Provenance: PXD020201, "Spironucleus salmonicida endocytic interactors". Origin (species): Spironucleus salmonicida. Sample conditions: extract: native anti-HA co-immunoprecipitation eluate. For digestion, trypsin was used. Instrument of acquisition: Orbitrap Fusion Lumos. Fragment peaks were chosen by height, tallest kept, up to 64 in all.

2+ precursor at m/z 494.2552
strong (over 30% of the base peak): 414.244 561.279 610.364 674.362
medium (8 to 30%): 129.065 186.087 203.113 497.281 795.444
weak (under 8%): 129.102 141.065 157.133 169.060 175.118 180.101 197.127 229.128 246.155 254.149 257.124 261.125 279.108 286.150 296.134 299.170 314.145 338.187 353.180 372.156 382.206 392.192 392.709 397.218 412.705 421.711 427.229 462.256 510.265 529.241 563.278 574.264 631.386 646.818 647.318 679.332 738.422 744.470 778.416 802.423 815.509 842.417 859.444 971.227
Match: GAGQLM[Oxidation]PAAR [0.99]
Mods: oxidation on M6 | Chemical formula: C40H70N14O13S | Monoisotopic mass: 986.4967 Da | Mass error: -0.9 ppm | Share of listed intensity explained: 81% | Bonds covered: 7 of 9 | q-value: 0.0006 | Taxon: Spironucleus salmonicida
Annotation: 129.065 (b(2)), 175.118 (y(1)), 186.087 (b(3)), 229.128 (y(2)-17), 246.155 (y(2)), 257.124 (internal AGQ), 261.125 (internal LM[Oxidation]), 286.150 (a(4)), 296.134 (b(4)-18), 299.170 (internal GQL), 314.145 (b(4)), 397.218 (y(4)-17), 414.244 (y(4)), 421.711 (y(8)-17^2), 427.229 (b(5)), 462.256 (precursor-64^2), 497.281 (y(5)-64), 510.265 (b(6)-64), 561.279 (y(5)), 574.264 (b(6)), 610.364 (y(6)-64), 674.362 (y(6)), 738.422 (y(7)-64), 795.444 (y(8)-64), 802.423 (y(7)), 842.417 (y(8)-17), 859.444 (y(8))